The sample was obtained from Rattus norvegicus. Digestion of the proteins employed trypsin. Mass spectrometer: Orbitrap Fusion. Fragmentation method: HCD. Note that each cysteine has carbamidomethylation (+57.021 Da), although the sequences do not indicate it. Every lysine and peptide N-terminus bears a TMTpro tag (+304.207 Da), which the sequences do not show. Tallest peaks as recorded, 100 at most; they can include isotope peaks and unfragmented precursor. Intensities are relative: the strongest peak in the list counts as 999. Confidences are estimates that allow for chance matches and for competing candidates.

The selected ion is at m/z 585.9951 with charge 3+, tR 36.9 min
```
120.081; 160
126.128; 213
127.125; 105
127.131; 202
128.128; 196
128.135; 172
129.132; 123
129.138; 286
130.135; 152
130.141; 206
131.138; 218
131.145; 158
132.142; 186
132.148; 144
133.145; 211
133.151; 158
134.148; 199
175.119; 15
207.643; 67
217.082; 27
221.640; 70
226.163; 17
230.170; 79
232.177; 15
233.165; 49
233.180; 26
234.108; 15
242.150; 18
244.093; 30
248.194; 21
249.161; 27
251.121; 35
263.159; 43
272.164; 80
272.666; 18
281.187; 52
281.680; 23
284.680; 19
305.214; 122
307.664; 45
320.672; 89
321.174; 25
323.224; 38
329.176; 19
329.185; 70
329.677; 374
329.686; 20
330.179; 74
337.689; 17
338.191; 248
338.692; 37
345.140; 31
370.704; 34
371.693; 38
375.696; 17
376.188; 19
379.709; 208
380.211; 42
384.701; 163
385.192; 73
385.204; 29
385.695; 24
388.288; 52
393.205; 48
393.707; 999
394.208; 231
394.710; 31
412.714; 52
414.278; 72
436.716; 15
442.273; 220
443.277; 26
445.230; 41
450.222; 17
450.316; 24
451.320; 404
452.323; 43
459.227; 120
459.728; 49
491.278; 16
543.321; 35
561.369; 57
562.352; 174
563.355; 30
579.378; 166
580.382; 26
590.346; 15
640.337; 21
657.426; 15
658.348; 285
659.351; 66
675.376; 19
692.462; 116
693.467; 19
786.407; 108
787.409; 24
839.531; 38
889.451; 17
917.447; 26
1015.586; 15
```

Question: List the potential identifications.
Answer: HTDQMFLQK - very strong

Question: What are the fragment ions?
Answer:
imm(F) 120.081
tag reporter 126.128
tag reporter 127.125
tag reporter 127.131
tag reporter 128.128
tag reporter 128.135
tag reporter 129.132
tag reporter 129.138
tag reporter 130.135
tag reporter 130.141
tag reporter 131.138
tag reporter 131.145
tag reporter 132.142
tag reporter 132.148
tag reporter 133.145
tag reporter 133.151
tag reporter 134.148
int TD 217.082
b1++ 221.640
y1++ 226.163
int LQ 242.150
int DQ 244.093
b2-H2O++ 263.159
b2++ 272.164
b2++ isotope 272.666
y2-NH3++ 281.680
intact tag 305.214
b3-H2O++ 320.672
b3-H2O++ isotope 321.174
b3++ 329.677
b3++ isotope 330.179
int TDQ 345.140
b4-H2O++ 384.701
b4-NH3++ 385.192
b4-H2O++ isotope 385.204
b4-NH3++ isotope 385.695
b4++ 393.707
b4++ isotope 394.208
b4++ 2nd isotope 394.710
a1 414.278
b1 442.273
b1 isotope 443.277
b5-H2O++ 450.222
y1 451.320
y1 isotope 452.323
b5++ 459.227
b5++ isotope 459.728
b2 543.321
y2-H2O 561.369
y2-NH3 562.352
y2-NH3 isotope 563.355
y2 579.378
y2 isotope 580.382
b3-H2O 640.337
b3 658.348
b3 isotope 659.351
y3 692.462
y3 isotope 693.467
b4 786.407
b4 isotope 787.409
y4 839.531
a5 889.451
b5 917.447

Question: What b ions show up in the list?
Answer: b1, b2, b3, b4 and b5.

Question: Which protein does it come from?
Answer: Protein phosphatase 1F (Ppm1f, Q9WVR7), residues 233 to 241.

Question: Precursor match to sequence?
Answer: The theoretical m/z is 585.9951, which gives an error of 0.0 ppm.

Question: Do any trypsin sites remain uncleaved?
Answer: Missed cleavages: none.